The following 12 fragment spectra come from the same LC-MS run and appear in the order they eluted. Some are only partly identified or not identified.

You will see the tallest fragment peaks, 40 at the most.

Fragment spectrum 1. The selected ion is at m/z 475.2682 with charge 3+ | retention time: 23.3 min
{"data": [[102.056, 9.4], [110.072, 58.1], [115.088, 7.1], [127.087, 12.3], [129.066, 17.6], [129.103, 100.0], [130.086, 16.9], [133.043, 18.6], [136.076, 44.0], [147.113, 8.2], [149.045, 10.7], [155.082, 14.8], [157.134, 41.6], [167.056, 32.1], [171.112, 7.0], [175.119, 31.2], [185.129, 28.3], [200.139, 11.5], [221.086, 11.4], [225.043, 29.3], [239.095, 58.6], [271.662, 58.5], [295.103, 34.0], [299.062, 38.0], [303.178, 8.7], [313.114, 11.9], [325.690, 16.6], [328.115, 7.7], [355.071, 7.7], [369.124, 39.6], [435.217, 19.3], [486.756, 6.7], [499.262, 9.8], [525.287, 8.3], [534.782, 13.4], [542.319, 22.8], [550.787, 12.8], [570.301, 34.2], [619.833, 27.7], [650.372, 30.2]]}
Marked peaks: 175.119 = y1+ +R, 542.319 = y4+ +PNR, 271.662 = y4++, 435.217 = y7++ +PDD, 499.262 = y8++ +K, 534.782 = y9++ +A, 570.301 = y10++ +A, 619.833 = y11++ +V, 185.129 = b2+ +AL, 525.287 = y4-NH3+, 157.134 = a2+, 328.115 = int PDD
Sequence: ALVAAKPDDPNRR as its M+1 isotope, very high
Explained intensity: 31%; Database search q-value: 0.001

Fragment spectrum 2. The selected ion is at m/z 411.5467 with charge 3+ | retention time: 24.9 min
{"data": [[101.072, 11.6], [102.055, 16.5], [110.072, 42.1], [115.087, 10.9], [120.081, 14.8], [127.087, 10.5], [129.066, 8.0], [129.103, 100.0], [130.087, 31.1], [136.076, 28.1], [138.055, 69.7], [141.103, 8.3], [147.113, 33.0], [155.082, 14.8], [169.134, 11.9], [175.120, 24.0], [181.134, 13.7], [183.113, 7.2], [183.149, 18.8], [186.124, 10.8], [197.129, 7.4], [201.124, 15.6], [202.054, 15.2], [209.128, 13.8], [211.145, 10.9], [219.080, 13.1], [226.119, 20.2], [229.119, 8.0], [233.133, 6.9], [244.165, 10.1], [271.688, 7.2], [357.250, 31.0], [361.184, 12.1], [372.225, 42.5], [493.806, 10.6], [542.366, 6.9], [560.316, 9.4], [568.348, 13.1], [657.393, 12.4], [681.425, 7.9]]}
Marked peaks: 147.113 = y1+ +K, 357.250 = y3+ +PI, 542.366 = y5+ +GK, 271.688 = y5++, 657.393 = y6+ +N[+0.9840], 219.080 = b2+ +AM[+15.9949], 129.103 = y1-H2O+, 130.087 = y1-NH3+, 155.082 = b2-CH4SO+, 102.055 = imm. E
Sequence: AM[+15.9949]LDEN[+0.9840]GKPIK, very high
Explained intensity: 35%; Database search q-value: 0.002

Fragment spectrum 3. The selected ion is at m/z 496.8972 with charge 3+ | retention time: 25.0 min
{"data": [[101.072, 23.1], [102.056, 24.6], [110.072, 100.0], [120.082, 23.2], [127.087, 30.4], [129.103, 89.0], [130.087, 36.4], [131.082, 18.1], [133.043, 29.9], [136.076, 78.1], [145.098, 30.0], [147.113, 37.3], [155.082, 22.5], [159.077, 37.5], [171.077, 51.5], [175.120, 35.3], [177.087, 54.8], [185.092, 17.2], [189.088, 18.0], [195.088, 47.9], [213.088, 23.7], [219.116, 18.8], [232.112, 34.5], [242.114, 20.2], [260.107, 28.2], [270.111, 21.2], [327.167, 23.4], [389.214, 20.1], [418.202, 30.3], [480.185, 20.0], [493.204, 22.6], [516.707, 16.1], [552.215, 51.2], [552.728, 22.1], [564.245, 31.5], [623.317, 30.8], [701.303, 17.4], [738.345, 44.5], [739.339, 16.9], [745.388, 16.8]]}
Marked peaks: 147.113 = y1+ +K, 389.214 = y3+ +NQ, 623.317 = y5+ +AY, 738.345 = y6+ +D, 418.202 = y7++ +P, 195.088 = b2+ +GH, 129.103 = y1-H2O+, 130.087 = y1-NH3+, 480.185 = b5-H2O+, 270.111 = int GPD, 101.072 = imm. Q, 110.072 = imm. H, 136.076 = imm. Y
Sequence: GHTDSVGPDAYNQK, high
Explained intensity: 44%; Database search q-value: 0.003

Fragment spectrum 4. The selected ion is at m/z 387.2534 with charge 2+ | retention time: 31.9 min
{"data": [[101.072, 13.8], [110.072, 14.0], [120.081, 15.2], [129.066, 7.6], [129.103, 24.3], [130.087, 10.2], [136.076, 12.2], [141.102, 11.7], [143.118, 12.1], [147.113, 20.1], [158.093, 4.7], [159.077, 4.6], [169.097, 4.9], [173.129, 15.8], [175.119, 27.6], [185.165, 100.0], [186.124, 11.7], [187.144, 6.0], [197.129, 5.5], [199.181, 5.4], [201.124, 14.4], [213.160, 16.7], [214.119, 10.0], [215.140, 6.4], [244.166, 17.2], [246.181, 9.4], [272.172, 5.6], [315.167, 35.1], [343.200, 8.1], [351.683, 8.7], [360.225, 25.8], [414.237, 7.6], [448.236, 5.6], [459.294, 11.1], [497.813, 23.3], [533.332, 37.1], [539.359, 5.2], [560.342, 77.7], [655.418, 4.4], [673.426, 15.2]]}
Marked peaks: 147.113 = y1+ +K, 246.181 = y2+ +V, 360.225 = y3+ +N, 459.294 = y4+ +V, 560.342 = y5+ +T, 673.426 = y6+ +I, 213.160 = b2+ +VI, 129.103 = y1-H2O+, 130.087 = y1-NH3+, 343.200 = y3-NH3+, 655.418 = y6-H2O+, 185.165 = a2+, 173.129 = int TV-CO, 186.124 = int VN-CO, 187.144 = int IT-CO, 197.129 = int IT-H2O, 201.124 = int TV, 214.119 = int VN, 215.140 = int IT, 315.167 = int TVN, 414.237 = int TVNV
Sequence: VITVNVK as its M+1 isotope, very high
Explained intensity: 65%; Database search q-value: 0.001

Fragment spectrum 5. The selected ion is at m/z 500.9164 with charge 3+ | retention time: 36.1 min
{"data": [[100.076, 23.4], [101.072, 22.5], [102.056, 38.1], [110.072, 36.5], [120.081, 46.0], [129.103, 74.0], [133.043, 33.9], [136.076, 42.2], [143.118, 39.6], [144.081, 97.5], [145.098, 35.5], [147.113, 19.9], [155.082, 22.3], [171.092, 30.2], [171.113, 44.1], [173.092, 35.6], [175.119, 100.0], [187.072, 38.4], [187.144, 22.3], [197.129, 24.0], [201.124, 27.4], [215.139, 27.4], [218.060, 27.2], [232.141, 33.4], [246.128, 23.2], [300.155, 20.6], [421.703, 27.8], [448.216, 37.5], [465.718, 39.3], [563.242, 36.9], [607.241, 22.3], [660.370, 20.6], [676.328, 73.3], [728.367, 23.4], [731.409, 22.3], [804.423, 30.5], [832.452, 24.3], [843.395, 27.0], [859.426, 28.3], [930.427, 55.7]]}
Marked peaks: 175.119 = y1+ +R, 728.367 = y6+, 843.395 = y7+ +N[+0.9840], 930.427 = y8+ +S, 465.718 = y8++, 173.092 = b2+ +AT, 155.082 = b2-H2O+, 145.098 = a2+, 300.155 = int LGE, 102.056 = imm. E, 110.072 = imm. H
Sequence: ATLGEVSN[+0.9840]SEHSLR, high
Explained intensity: 30%; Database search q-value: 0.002

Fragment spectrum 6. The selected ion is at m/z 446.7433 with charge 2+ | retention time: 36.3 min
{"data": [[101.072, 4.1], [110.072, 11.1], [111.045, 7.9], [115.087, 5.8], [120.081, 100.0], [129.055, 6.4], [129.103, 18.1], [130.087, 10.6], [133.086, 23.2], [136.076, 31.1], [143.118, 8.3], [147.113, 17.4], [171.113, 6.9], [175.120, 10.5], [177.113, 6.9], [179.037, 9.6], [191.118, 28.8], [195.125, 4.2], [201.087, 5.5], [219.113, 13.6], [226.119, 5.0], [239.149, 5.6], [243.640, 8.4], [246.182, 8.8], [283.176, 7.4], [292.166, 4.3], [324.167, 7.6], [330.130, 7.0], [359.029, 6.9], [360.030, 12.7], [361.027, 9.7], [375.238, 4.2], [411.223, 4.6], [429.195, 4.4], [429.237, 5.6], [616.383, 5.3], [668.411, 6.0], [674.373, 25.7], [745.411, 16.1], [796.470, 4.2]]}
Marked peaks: 147.113 = y1+ +K, 246.182 = y2+ +V, 674.373 = y6+, 745.411 = y7+ +A, 219.113 = b2+ +FA, 129.103 = y1-H2O+, 130.087 = y1-NH3+, 191.118 = a2+, 201.087 = int AE, 330.130 = int AEE, 429.195 = int AEEV, 120.081 = imm. F
Sequence: FAAEEVVK, very high
Explained intensity: 52%; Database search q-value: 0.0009

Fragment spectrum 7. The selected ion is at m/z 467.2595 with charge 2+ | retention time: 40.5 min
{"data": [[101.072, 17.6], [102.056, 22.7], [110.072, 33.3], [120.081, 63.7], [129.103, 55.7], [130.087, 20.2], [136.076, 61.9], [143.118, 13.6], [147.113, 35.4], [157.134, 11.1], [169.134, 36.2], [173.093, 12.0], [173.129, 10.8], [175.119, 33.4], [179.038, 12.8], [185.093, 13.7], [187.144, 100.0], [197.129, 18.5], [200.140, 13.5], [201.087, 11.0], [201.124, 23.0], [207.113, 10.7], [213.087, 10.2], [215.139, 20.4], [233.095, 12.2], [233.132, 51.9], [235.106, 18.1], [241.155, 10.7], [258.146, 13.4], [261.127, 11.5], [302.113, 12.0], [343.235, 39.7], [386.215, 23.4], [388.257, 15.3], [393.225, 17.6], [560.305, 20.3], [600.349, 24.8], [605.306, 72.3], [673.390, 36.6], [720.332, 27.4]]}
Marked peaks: 147.113 = y1+ +K, 388.257 = y4+ +AGL, 560.305 = y6+ +GD, 673.390 = y7+ +L, 261.127 = b2+ +M[+15.9949]I, 129.103 = y1-H2O+, 130.087 = y1-NH3+, 197.129 = b2-CH4SO+, 233.132 = a2+
Sequence: M[+15.9949]ILGDAGLK, very high
Explained intensity: 25%; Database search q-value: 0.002

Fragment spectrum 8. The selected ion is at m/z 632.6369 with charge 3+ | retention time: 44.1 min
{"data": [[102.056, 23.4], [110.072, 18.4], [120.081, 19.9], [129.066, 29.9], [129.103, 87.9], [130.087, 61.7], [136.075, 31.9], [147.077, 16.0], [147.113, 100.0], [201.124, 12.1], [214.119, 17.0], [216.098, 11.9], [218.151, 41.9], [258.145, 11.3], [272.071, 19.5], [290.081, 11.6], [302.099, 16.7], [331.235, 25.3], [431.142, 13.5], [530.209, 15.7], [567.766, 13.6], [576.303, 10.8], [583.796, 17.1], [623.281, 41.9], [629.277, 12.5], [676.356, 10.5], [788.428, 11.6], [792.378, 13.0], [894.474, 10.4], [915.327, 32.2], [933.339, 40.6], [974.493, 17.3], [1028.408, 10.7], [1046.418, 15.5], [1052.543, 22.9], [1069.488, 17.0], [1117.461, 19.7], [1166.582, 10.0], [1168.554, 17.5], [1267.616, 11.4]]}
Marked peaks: 147.113 = y1+ +K, 576.303 = y5+, 792.378 = y7+ +TD, 1069.488 = y9+ +NY, 1168.554 = y10+ +V, 1267.616 = y11+ +V, 530.209 = b5+, 629.277 = b6+ +V, 129.103 = y1-H2O+, 130.087 = y1-NH3+, 258.145 = y2-H2O+, 302.099 = int N[+0.9840]GE, 431.142 = int N[+0.9840]GEE, 102.056 = imm. E, 136.075 = imm. Y
Sequence: VN[+0.9840]GEEVVVNYTDKDGEK, low

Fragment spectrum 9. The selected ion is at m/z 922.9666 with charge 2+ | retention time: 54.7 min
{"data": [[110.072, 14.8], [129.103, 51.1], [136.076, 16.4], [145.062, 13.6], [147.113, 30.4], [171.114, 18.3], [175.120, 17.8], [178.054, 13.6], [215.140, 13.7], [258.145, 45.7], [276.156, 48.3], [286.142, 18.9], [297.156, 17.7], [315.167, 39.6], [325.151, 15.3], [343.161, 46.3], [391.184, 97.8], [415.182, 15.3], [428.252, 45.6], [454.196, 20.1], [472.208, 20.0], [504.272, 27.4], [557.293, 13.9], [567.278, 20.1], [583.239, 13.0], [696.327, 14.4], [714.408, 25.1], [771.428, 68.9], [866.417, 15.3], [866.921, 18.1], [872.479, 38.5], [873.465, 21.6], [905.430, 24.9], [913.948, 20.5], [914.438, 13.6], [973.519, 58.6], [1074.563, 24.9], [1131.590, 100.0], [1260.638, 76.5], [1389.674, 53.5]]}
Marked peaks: 147.113 = y1+ +K, 276.156 = y2+ +E, 391.184 = y3+ +D, 504.272 = y4+ +I, 714.408 = y6+ +PL, 771.428 = y7+ +G, 872.479 = y8+ +T, 973.519 = y9+ +T, 1074.563 = y10+ +T, 1131.590 = y11+ +G, 1260.638 = y12+ +E, 1389.674 = y13+ +E, 866.417 = y17++, 171.114 = b2+ +IG, 286.142 = b3+ +N[+0.9840], 343.161 = b4+ +G, 129.103 = y1-H2O+, 557.293 = y11-H2O++, 325.151 = b4-H2O+, 567.278 = b6-H2O+, 696.327 = b7-H2O+, 258.145 = a3+, 315.167 = a4+, 913.948 = p-H2O++, 914.438 = p-NH3++, 415.182 = int N[+0.9840]GLE, 866.921 = y17++ 13C
Sequence: IGN[+0.9840]GLEEGTTTGPLIDEK, very high
Explained intensity: 80%; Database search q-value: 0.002

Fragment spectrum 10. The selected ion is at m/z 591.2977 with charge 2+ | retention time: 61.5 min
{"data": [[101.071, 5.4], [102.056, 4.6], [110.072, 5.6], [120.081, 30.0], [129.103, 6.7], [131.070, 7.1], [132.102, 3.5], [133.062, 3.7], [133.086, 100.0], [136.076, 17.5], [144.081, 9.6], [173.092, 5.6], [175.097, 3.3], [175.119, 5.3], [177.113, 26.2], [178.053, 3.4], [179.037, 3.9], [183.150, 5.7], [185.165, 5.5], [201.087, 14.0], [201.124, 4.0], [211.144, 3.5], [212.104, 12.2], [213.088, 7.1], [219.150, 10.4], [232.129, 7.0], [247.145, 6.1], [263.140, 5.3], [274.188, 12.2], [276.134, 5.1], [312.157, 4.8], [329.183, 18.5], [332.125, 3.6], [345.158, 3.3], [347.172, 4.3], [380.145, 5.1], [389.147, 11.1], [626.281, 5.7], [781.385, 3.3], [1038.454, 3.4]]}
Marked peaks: 232.129 = y2+ +NV, 329.183 = y3+ +P, 247.145 = b2+ +VF, 626.281 = b5+ +TDY, 312.157 = y3-NH3+, 219.150 = a2+, 380.145 = int TDY, 101.071 = imm. Q, 120.081 = imm. F, 136.076 = imm. Y
Sequence: VFTDYVQPNV, moderate

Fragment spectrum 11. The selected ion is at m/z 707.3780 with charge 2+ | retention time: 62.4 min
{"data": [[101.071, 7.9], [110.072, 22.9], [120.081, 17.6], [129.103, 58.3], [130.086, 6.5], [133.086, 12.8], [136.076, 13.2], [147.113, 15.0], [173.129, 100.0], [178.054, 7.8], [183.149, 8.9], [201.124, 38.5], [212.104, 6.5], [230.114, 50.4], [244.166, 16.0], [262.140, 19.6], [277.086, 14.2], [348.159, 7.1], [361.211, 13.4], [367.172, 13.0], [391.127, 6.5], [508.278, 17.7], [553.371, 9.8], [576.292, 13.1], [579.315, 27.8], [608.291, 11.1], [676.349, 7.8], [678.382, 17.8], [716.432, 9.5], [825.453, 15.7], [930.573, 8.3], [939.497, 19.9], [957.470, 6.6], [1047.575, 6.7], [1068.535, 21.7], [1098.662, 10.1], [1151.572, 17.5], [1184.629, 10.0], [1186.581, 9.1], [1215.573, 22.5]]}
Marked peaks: 230.114 = y2+ +PN, 367.172 = y3+ +H, 1186.581 = y10+, 1047.575 = b9+, 1184.629 = b10+ +H, 212.104 = y2-H2O+, 110.072 = imm. H, 136.076 = imm. Y
Sequence: KVSDLYDLIHPN, moderate

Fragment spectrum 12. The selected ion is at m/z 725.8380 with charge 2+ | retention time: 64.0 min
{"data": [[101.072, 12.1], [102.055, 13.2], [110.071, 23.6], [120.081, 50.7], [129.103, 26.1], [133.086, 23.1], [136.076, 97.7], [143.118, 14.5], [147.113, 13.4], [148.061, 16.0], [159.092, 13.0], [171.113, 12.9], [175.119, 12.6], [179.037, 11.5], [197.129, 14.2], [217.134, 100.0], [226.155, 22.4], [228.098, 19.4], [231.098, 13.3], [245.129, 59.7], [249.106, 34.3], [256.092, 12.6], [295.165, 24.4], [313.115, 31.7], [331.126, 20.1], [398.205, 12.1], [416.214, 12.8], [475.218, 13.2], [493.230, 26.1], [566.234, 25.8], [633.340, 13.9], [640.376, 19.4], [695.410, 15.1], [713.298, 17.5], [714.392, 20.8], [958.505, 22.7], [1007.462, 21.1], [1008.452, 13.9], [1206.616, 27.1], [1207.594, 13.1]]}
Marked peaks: 295.165 = y2+ +YL, 1007.462 = y8+, 331.126 = b4+, 256.092 = b3-H2O+, 313.115 = b4-H2O+, 101.072 = imm. Q, 110.071 = imm. H, 120.081 = imm. F, 136.076 = imm. Y
Sequence: DGTGIADNHQFYL, moderate

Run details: Proteins were subjected to digestion with trypsin. These are HCD spectra acquired on Q Exactive.